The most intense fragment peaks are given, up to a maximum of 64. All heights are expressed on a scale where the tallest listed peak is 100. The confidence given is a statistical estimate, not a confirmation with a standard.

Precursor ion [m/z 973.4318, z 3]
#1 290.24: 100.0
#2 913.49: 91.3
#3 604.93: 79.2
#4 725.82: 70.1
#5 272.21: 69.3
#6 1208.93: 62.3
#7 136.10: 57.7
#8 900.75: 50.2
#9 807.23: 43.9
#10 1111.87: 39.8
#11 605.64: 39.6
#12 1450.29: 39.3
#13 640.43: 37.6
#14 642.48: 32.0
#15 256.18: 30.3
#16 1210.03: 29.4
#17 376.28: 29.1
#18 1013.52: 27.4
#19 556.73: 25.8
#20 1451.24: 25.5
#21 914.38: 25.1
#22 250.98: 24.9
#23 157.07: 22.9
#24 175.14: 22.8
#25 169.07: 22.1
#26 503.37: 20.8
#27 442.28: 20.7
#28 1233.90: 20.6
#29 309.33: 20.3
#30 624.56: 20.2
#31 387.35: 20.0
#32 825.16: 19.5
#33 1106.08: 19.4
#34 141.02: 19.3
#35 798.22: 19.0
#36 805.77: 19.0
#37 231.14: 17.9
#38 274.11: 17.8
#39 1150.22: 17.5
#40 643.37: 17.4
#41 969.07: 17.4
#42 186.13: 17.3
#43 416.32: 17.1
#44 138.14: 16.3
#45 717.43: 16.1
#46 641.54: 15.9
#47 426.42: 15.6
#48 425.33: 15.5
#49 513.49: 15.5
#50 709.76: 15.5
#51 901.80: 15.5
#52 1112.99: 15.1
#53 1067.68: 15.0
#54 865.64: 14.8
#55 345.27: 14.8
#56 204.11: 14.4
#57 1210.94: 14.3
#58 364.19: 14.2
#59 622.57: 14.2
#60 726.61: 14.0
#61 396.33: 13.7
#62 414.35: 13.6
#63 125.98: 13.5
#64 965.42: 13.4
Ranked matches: {"SSDYPASWAEPDYPGSPPNPYHSGPSR": 0.99}
Theoretical neutral mass: 2917.2580 Da | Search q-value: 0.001 | Measured neutral mass: 2917.274 Da
Peak annotations:
#1 290.24: 100.0 (b3)
#2 913.49: 91.3 (?)
#3 604.93: 79.2 (y11++)
#4 725.82: 70.1 (y14++)
#5 272.21: 69.3 (b3-H2O)
#6 1208.93: 62.3 (b22++ or y11)
#7 136.10: 57.7 (imm(Y))
#8 900.75: 50.2 (y8)
#9 807.23: 43.9 (y15++)
#10 1111.87: 39.8 (y10)
#11 605.64: 39.6 (?)
#12 1450.29: 39.3 (?)
#13 640.43: 37.6 (y6)
#14 642.48: 32.0 (?)
#15 256.18: 30.3 (?)
#16 1210.03: 29.4 (?)
#17 376.28: 29.1 (?)
#18 1013.52: 27.4 (?)
#19 556.73: 25.8 (y10++)
#20 1451.24: 25.5 (?)
#21 914.38: 25.1 (?)
#22 250.98: 24.9 (?)
#23 157.07: 22.9 (?)
#24 175.14: 22.8 (b2 or y1)
#25 169.07: 22.1 (?)
#26 503.37: 20.8 (y5)
#27 442.28: 20.7 (?)
#28 1233.90: 20.6 (y23++)
#29 309.33: 20.3 (?)
#30 624.56: 20.2 (?)
#31 387.35: 20.0 (?)
#32 825.16: 19.5 (?)
#33 1106.08: 19.4 (y20++)
#34 141.02: 19.3 (?)
#35 798.22: 19.0 (y15-H2O++)
#36 805.77: 19.0 (?)
#37 231.14: 17.9 (?)
#38 274.11: 17.8 (?)
#39 1150.22: 17.5 (?)
#40 643.37: 17.4 (?)
#41 969.07: 17.4 (?)
#42 186.13: 17.3 (?)
#43 416.32: 17.1 (y4)
#44 138.14: 16.3 (?)
#45 717.43: 16.1 (?)
#46 641.54: 15.9 (y6 13C)
#47 426.42: 15.6 (?)
#48 425.33: 15.5 (a4)
#49 513.49: 15.5 (?)
#50 709.76: 15.5 (?)
#51 901.80: 15.5 (y8 13C)
#52 1112.99: 15.1 (y10 13C)
#53 1067.68: 15.0 (?)
#54 865.64: 14.8 (?)
#55 345.27: 14.8 (?)
#56 204.11: 14.4 (?)
#57 1210.94: 14.3 (?)
#58 364.19: 14.2 (?)
#59 622.57: 14.2 (?)
#60 726.61: 14.0 (?)
#61 396.33: 13.7 (?)
#62 414.35: 13.6 (?)
#63 125.98: 13.5 (?)
#64 965.42: 13.4 (b9)

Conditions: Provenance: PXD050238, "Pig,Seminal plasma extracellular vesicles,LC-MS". Biological source: Sus scrofa domesticus. Recorded for this sample: strain: Yorkshire; material: seminal plasma extracellular vesicles; extract: ultracentrifugation-isolated vesicles, urea lysis, FASP trypsin digest. Proteins were digested with trypsin. MS2 spectra: HCD, acquired on Orbitrap Fusion. Fragment m/z values are accurate only to about 0.5.